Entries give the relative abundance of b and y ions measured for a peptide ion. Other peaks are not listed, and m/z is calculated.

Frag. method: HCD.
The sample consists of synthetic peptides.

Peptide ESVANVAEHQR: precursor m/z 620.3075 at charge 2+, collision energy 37
peak 175.119 I=73 = y1,
peak 217.082 I=24 = b2,
peak 303.178 I=22 = y2,
peak 316.150 I=7 = b3,
peak 440.236 I=39 = y3,
peak 569.279 I=32 = y4,
peak 640.316 I=100 = y5,
peak 739.385 I=48 = y6,
peak 853.427 I=76 = y7,
peak 924.465 I=92 = y8,
peak 1023.533 I=10 = y9

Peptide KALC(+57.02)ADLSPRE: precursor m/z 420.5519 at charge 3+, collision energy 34
peak 148.060 I=3 = y1,
peak 200.139 I=4 = b2,
peak 201.111 I=9 = y3^2+,
peak 237.131 I=9 = b4^2+,
peak 244.627 I=4 = y4^2+,
peak 304.162 I=6 = y2,
peak 313.223 I=16 = b3,
peak 330.163 I=1 = b6^2+,
peak 401.214 I=100 = y3,
peak 473.254 I=24 = b4,
peak 488.246 I=80 = y4,
peak 544.291 I=11 = b5,
peak 601.330 I=28 = y5,
peak 659.318 I=39 = b6,
peak 716.357 I=10 = y6,
peak 772.402 I=5 = b7,
peak 787.394 I=1 = y7

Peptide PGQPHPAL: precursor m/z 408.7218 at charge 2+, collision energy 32
peak 132.102 I=22 = y1,
peak 155.081 I=17 = b2,
peak 203.139 I=11 = y2,
peak 259.130 I=19 = b5^2+,
peak 283.140 I=43 = b3,
peak 300.192 I=100 = y3,
peak 307.656 I=16 = b6^2+,
peak 343.174 I=32 = b7^2+,
peak 380.193 I=11 = b4,
peak 437.251 I=8 = y4,
peak 517.252 I=73 = b5,
peak 534.303 I=26 = y5,
peak 719.383 I=52 = y7

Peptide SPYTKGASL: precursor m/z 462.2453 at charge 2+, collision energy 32
peak 132.102 I=24 = y1,
peak 185.092 I=37 = b2,
peak 219.134 I=26 = y2,
peak 347.193 I=2 = y4,
peak 348.155 I=7 = b3,
peak 353.182 I=7 = b7^2+,
peak 370.203 I=2 = y7^2+,
peak 396.698 I=2 = b8^2+,
peak 418.729 I=100 = y8^2+,
peak 449.203 I=4 = b4,
peak 475.287 I=39 = y5,
peak 576.335 I=78 = y6,
peak 634.320 I=3 = b6,
peak 705.357 I=13 = b7,
peak 739.398 I=86 = y7,
peak 792.389 I=5 = b8,
peak 836.451 I=7 = y8

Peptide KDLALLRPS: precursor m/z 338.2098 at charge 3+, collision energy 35
peak 203.103 I=34 = y2,
peak 236.648 I=1 = y4^2+,
peak 244.129 I=34 = b2,
peak 357.213 I=30 = b3,
peak 359.204 I=39 = y3,
peak 385.250 I=4 = y7^2+,
peak 428.250 I=34 = b4,
peak 472.288 I=100 = y4,
peak 541.334 I=4 = b5,
peak 585.372 I=18 = y5,
peak 656.409 I=1 = y6

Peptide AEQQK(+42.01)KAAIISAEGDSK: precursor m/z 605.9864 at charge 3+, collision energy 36
peak 147.113 I=7 = y1,
peak 201.087 I=23 = b2,
peak 234.145 I=45 = y2,
peak 329.146 I=5 = b3,
peak 349.172 I=8 = y3,
peak 378.206 I=6 = b6^2+,
peak 406.193 I=30 = y4,
peak 413.725 I=14 = b7^2+,
peak 449.243 I=14 = b8^2+,
peak 457.204 I=5 = b4,
peak 535.236 I=28 = y5,
peak 606.273 I=36 = y6,
peak 627.310 I=21 = b5,
peak 680.378 I=8 = y13^2+,
peak 693.305 I=100 = y7,
peak 744.407 I=1 = y14^2+,
peak 755.405 I=5 = b6,
peak 806.389 I=54 = y8,
peak 808.436 I=9 = y15^2+,
peak 826.442 I=17 = b7,
peak 897.479 I=44 = b8,
peak 919.473 I=13 = y9,
peak 990.510 I=8 = y10,
peak 1010.563 I=15 = b9,
peak 1061.547 I=6 = y11,
peak 1189.642 I=2 = y12

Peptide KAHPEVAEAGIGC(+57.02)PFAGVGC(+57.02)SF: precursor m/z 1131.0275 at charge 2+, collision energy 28
peak 200.139 I=7 = b2,
peak 253.118 I=15 = y2,
peak 337.198 I=46 = b3,
peak 413.149 I=22 = y3,
peak 470.170 I=16 = y4,
peak 563.294 I=7 = b5,
peak 569.239 I=20 = y5,
peak 626.260 I=55 = y6,
peak 660.822 I=23 = b13^2+,
peak 662.362 I=20 = b6,
peak 697.297 I=43 = y7,
peak 709.348 I=7 = b14^2+,
peak 733.399 I=17 = b7,
peak 782.882 I=20 = b15^2+,
peak 818.401 I=37 = b16^2+,
peak 846.912 I=78 = b17^2+,
peak 862.442 I=26 = b8,
peak 896.446 I=83 = b18^2+,
peak 924.957 I=24 = b19^2+,
peak 933.479 I=45 = b9,
peak 941.419 I=100 = y9,
peak 990.500 I=21 = b10,
peak 1004.972 I=19 = b20^2+,
peak 1048.488 I=16 = b21^2+,
peak 1101.449 I=13 = y10,
peak 1103.584 I=62 = b11,
peak 1158.471 I=18 = y11,
peak 1160.606 I=21 = b12,
peak 1320.636 I=60 = b13,
peak 1328.576 I=8 = y13

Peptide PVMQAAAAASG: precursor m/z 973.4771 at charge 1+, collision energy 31
peak 197.128 I=49 = b2,
peak 328.169 I=40 = b3,
peak 456.228 I=95 = b4,
peak 527.265 I=100 = b5,
peak 598.302 I=85 = b6,
peak 669.339 I=75 = b7,
peak 740.376 I=51 = b8,
peak 811.413 I=13 = b9

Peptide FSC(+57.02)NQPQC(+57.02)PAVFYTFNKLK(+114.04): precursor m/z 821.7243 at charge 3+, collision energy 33
peak 235.108 I=14 = b2,
peak 261.156 I=75 = y1,
peak 374.240 I=60 = y2,
peak 395.138 I=15 = b3,
peak 502.335 I=60 = y3,
peak 509.181 I=20 = b4,
peak 616.378 I=62 = y4,
peak 637.240 I=100 = b5,
peak 763.446 I=64 = y5,
peak 862.351 I=22 = b7,
peak 864.494 I=84 = y6,
peak 913.967 I=23 = y14^2+,
peak 1022.382 I=47 = b8,
peak 1027.557 I=69 = y7,
peak 1174.625 I=80 = y8,
peak 1190.472 I=20 = b10,
peak 1273.694 I=21 = y9,
peak 1289.540 I=16 = b11,
peak 1441.784 I=30 = y11

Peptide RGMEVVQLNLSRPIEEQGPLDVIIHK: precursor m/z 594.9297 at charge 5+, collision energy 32
peak 147.113 I=7 = y1,
peak 242.150 I=3 = y6^3+,
peak 284.172 I=20 = y2,
peak 287.144 I=2 = b5^2+,
peak 305.208 I=1 = y5^2+,
peak 336.679 I=7 = b6^2+,
peak 345.170 I=4 = b3,
peak 362.721 I=2 = y6^2+,
peak 397.256 I=11 = y3,
peak 400.708 I=3 = b7^2+,
peak 457.250 I=2 = b8^2+,
peak 467.790 I=19 = y8^2+,
peak 474.213 I=52 = b4,
peak 496.300 I=12 = y9^2+,
peak 510.340 I=10 = y4,
peak 560.330 I=1 = y10^2+,
peak 570.813 I=2 = b10^2+,
peak 573.281 I=100 = b5,
peak 609.408 I=11 = y5,
peak 611.007 I=3 = y16^3+,
peak 648.702 I=2 = y17^3+,
peak 672.350 I=40 = b6,
peak 686.716 I=2 = y18^3+,
peak 689.372 I=2 = y12^2+,
peak 724.435 I=24 = y6,
peak 794.441 I=3 = y14^2+,
peak 800.408 I=32 = b7,
peak 837.519 I=7 = y7,
peak 861.970 I=1 = b15^2+,
peak 872.491 I=1 = y15^2+,
peak 913.492 I=3 = b8,
peak 916.007 I=11 = y16^2+,
peak 934.572 I=15 = y8,
peak 972.549 I=5 = y17^2+,
peak 991.594 I=17 = y9,
peak 1027.535 I=2 = b9,
peak 1029.571 I=9 = y18^2+,
peak 1067.557 I=4 = b19^2+,
peak 1086.113 I=2 = y19^2+,
peak 1119.652 I=1 = y10,
peak 1181.613 I=2 = b21^2+

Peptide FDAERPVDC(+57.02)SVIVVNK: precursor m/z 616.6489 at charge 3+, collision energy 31
peak 147.113 I=39 = y1,
peak 261.156 I=59 = y2,
peak 263.103 I=58 = b2,
peak 360.224 I=53 = y3,
peak 459.293 I=45 = y4,
peak 572.377 I=57 = y5,
peak 619.283 I=11 = b5,
peak 671.445 I=20 = y6,
peak 693.382 I=16 = y12^2+,
peak 757.903 I=20 = y13^2+,
peak 758.477 I=16 = y7,
peak 793.422 I=100 = y14^2+,
peak 815.405 I=13 = b7,
peak 850.935 I=85 = y15^2+,
peak 930.432 I=24 = b8,
peak 1177.494 I=20 = b10,
peak 1276.563 I=8 = b11

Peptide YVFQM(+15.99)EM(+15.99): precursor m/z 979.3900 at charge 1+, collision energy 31
peak 166.053 I=35 = y1,
peak 263.139 I=78 = b2,
peak 295.096 I=38 = y2,
peak 410.207 I=12 = b3,
peak 442.131 I=100 = y3,
peak 538.266 I=17 = b4,
peak 570.190 I=15 = y4,
peak 685.301 I=17 = b5,
peak 717.258 I=24 = y5